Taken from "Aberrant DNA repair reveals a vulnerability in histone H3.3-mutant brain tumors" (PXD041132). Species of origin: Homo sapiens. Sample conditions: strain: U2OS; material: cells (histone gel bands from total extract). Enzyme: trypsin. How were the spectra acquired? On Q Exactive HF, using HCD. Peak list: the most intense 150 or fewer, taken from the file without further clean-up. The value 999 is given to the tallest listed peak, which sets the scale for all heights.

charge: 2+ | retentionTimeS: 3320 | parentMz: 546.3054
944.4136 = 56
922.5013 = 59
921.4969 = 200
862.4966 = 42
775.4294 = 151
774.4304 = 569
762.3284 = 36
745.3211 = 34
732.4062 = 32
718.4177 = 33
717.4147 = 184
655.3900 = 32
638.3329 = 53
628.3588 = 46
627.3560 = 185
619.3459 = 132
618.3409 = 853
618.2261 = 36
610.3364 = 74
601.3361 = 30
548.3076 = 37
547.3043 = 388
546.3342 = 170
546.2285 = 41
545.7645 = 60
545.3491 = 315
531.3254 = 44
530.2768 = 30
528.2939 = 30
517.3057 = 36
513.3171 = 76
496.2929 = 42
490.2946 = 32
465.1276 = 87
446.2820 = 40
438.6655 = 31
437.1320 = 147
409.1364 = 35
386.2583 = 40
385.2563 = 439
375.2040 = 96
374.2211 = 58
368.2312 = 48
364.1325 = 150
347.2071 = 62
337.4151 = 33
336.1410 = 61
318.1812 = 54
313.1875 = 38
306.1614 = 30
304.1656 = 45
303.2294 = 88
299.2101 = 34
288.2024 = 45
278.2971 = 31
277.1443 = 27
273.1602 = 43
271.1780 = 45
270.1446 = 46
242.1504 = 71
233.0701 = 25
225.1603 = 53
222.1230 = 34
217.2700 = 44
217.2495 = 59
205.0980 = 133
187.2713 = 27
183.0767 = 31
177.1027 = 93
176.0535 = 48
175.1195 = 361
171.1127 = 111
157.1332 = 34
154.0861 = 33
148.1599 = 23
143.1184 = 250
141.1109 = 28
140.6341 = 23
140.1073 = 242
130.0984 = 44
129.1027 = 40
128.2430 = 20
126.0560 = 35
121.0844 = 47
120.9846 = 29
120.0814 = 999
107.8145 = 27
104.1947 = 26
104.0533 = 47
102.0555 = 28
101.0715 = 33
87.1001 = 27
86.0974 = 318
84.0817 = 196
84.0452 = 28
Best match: GLFGVAGK(prop)MR - strong, 90%
Chemical formula: C49H82N14O12S
Monoisotopic mass: 1090.5957 Da
Precursor mass error: +0.5 ppm
Explained intensity: 52%
Bonds covered: 6 of 9
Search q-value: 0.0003
Protein match: Peroxidasin homolog (PXDN, Q92626)
Species: Homo sapiens
Neutral mass: 1090.596 Da
Order taken from the database: G1-L2, A6-K8
Fragment assignments: 175.1195 is y1, 306.1614 is y2, 618.3409 is y5, 717.4147 is y6, 774.4304 is y7, 921.4969 is y8, 171.1127 is b2, 318.1812 is b3, 375.2040 is b4, 530.2768 is y4-NH3, 143.1184 is a2, 347.2071 is a4, 177.1027 is internal FG-CO, 205.0980 is internal FG, 242.1504 is internal GK(prop), 304.1656 is internal FGV, 313.1875 is internal AGK(prop), 86.0974 is imm L/I, 104.0533 is imm M, 120.0814 is imm F, 87.1001 is imm L/I isotope, 121.0844 is imm F isotope, 619.3459 is y5 isotope, 718.4177 is y6 isotope, 775.4294 is y7 isotope, 922.5013 is y8 isotope